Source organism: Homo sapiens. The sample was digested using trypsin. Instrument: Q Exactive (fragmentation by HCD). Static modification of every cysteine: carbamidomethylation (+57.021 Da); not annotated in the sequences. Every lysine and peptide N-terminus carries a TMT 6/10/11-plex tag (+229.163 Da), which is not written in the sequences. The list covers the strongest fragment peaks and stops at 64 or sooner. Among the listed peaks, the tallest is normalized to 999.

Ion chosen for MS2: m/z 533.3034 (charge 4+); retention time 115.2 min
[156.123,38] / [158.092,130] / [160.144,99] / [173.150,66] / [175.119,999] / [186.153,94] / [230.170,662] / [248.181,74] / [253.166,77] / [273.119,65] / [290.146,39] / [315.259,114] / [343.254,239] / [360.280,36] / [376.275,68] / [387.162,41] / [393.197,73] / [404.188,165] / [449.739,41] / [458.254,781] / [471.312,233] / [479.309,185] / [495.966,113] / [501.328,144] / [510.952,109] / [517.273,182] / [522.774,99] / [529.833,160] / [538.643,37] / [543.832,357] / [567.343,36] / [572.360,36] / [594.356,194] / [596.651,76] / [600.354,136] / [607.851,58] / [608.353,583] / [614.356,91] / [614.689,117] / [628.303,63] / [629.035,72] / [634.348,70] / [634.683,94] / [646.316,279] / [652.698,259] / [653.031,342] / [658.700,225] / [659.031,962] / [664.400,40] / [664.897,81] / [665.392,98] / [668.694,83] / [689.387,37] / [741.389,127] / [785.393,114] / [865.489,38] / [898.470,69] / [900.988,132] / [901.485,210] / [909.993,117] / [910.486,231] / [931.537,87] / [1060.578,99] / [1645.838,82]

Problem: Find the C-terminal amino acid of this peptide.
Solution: Residue: arginine (R).

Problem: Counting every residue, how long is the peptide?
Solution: 13 residues.

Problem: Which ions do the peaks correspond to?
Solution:
mz,ion
175.12,y1
290.15,y2
404.19,y3
517.27,y4
646.32,y5
458.25,y7 2+
522.77,y8 2+
510.95,y10 3+
596.65,y12 3+
343.25,b1
471.31,b2
600.35,b3
479.31,b4 2+
543.83,b5 2+
608.35,b6 2+
664.90,b7 2+
538.64,b9 3+
614.36,b11 3+
652.70,b12 3+
158.09,y1-NH3
273.12,y2-NH3
387.16,y3-NH3
628.30,y5-H2O
785.39,y6-NH3
393.20,y6-NH3 2+
898.47,y7-NH3
449.74,y7-NH3 2+
315.26,a1
572.36,a3
230.17,cleaved tag
614.69,b11 3+ isotope
653.03,b12 3+ isotope

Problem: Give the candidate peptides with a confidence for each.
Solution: LQEKEELRELNDR
Confidence: very strong

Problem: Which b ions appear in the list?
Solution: b1, b2, b3, b4, b5, b6, b7, b9, b11 and b12.

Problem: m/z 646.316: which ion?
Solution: m/z 646.316 is y5: the last 5 residues (ELNDR), charge 1+.

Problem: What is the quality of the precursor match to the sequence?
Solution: Theoretical m/z = 533.3034, thus error = -0.1 ppm.